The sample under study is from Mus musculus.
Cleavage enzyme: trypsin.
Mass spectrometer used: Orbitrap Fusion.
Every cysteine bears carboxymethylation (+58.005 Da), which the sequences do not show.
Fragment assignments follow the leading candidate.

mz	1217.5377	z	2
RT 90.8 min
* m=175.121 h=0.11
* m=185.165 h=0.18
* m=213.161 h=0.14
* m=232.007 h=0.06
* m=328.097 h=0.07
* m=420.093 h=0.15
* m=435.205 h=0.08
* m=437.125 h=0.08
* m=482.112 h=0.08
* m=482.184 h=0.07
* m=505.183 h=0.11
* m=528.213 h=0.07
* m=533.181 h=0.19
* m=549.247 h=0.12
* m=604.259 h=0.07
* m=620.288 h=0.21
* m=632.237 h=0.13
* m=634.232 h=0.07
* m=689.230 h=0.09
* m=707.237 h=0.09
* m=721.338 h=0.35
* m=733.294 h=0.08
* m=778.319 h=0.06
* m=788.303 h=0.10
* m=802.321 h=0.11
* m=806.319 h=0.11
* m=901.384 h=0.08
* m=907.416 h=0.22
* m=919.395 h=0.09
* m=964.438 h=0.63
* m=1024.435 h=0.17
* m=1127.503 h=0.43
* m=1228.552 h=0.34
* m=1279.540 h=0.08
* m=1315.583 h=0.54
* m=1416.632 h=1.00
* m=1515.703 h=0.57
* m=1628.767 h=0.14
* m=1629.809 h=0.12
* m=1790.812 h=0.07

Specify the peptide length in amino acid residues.
Residues: 21.

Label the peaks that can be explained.
1416.632 y12 | 964.438 y8 | 1515.703 y13 | 1315.583 y11 | 1127.503 y9 | 721.338 y6 | 1228.552 y10 | 907.416 y7 | 620.288 y5 | 533.181 internal PCCI | 185.165 a2 | 1024.435 y17²⁺ | 420.093 internal PCC | 213.161 b2 | 549.247 y4 | 806.319 b7 | 175.121 y1 | 788.303 b7-H2O | 919.395 b8 | 901.384 b8-H2O | 733.294 internal PCCIVT | 435.205 y3 | 778.319 a7

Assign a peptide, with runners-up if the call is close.
LVSSPCCIVTSTYGWTANMER
Confidence: 0.99